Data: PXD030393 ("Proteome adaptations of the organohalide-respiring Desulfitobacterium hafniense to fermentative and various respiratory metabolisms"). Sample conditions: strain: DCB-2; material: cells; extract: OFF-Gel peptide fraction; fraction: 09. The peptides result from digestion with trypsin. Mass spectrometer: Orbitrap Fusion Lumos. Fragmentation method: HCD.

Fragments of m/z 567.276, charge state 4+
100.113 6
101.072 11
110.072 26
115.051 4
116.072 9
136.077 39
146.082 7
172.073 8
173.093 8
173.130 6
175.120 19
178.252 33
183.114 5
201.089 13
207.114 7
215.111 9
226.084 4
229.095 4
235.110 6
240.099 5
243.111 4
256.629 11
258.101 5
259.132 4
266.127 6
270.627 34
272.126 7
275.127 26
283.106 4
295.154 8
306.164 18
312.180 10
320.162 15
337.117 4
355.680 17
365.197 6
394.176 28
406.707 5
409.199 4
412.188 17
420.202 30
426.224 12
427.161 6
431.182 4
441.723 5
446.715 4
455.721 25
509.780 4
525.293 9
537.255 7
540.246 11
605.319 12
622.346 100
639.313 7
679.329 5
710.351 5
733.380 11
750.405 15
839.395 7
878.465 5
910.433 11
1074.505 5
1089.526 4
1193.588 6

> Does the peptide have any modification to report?
Modifications to report: none.

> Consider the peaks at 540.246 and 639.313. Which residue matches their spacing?
The interval measures 99.067 and matches valine (V), residue mass 99.068.

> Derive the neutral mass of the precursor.
2265.075 Da = 4 × (m/z − 1.00728).

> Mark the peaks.
175.120 [y1 +R], 312.180 [y2 +H], 426.224 [y3 +N], 525.293 [y4 +V], 622.346 [y5 +P], 750.405 [y6 +Q], 878.465 [y7 +Q], 1193.588 [y11], 275.127 [b2 +HH], 412.188 [b3 +H], 540.246 [b4 +Q], 270.627 [b4^2], 639.313 [b5 +V], 320.162 [b5^2], 710.351 [b6 +A], 355.680 [b6^2], 839.395 [b7 +E], 420.202 [b7^2], 910.433 [b8 +A], 455.721 [b8^2], 537.255 [b9^2 +Y], 295.154 [y2-NH3], 409.199 [y3-NH3], 605.319 [y5-NH3], 733.380 [y6-NH3], 1089.526 [y10-NH3], 394.176 [b3-H2O], 446.715 [b8-H2O^2], 115.051 [int. GG], 172.073 [int. GN], 173.093 [int. AE-CO], 201.089 [int. AE], 207.114 [int. AY-CO], 229.095 [int. GGN], 235.110 [int. AY], 243.111 [int. NQ], 266.127 [int. HQ], 272.126 [int. AEA], 365.197 [int. HQV], 101.072 [immonium Q], 110.072 [immonium H], 136.077 [immonium Y]

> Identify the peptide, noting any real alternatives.
#1 HHHQVAEAYSGGNQQPVNHR (99%)

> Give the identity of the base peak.
Ion y5 is the peak at m/z 622.346: the last 5 residues (PVNHR), charge 1+.

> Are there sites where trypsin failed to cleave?
No missed sites.